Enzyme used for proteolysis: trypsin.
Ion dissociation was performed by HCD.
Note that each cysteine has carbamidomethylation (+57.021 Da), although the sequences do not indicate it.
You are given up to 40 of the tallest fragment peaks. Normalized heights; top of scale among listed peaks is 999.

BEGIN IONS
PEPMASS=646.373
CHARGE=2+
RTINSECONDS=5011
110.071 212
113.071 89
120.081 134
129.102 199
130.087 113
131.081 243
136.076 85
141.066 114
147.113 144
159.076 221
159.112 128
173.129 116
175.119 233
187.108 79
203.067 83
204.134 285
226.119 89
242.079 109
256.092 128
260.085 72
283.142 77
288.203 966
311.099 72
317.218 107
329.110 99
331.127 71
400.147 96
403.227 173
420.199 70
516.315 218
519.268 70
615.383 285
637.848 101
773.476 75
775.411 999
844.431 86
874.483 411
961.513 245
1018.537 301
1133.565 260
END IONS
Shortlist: {"(+26.02)-QQHVIETLIGK": "90%"}
PTMs: an acetaldehyde adduct on the N-terminus
Explained intensity: 20%
Cleavages seen: 6 of 10
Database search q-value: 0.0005
Measured neutral mass: 1290.731 Da
Peak identities:
- 110.071: immonium H
- 129.102: y(1)-H2O
- 130.087: y(1)-NH3
- 147.113: y(1)
- 187.108: y(2)-NH3
- 204.134: y(2)
- 283.142: b(2)
- 317.218: y(3)
- 420.199: b(3)
- 519.268: b(4)
- 773.476: y(7)
- 844.431: b(7)-H2O